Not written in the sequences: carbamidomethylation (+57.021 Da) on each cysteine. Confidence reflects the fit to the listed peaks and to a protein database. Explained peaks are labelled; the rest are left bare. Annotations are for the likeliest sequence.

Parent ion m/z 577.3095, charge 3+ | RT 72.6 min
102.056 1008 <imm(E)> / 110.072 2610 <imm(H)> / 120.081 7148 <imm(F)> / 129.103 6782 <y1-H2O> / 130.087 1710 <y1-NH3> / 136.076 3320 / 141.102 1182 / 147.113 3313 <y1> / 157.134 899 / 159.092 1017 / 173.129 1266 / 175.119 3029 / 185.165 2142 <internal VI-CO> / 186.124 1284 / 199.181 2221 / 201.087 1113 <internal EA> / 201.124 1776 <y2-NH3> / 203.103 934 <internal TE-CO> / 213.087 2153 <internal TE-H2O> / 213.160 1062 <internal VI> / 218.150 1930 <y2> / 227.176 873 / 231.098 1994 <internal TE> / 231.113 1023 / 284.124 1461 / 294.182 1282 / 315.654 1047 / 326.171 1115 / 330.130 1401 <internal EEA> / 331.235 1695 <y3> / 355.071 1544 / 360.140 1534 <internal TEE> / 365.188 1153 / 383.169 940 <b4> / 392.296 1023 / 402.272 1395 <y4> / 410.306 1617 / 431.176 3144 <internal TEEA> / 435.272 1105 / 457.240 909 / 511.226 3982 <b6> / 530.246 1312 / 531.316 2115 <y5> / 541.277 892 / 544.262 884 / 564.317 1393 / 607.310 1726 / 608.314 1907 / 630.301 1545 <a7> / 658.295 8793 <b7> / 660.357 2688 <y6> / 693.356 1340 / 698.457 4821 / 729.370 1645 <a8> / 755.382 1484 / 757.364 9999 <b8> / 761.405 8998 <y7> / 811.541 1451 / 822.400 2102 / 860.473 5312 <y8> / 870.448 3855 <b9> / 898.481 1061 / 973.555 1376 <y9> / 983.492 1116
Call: SSHAGAFVIVTEEAIAK
Estimated confidence: 99%
Formula: C77H124N20O25
Precursor mass error: +1.2 ppm
Backbone bonds with an ion: 12 of 16
Organism: Homo sapiens
Order taken from the database: S1-A4, G5-A6

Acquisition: Origin (species): Homo sapiens. Experimental condition: material: bladder tissue; method: LC-MS/MS, Q Exactive HF. Dissociation method: HCD.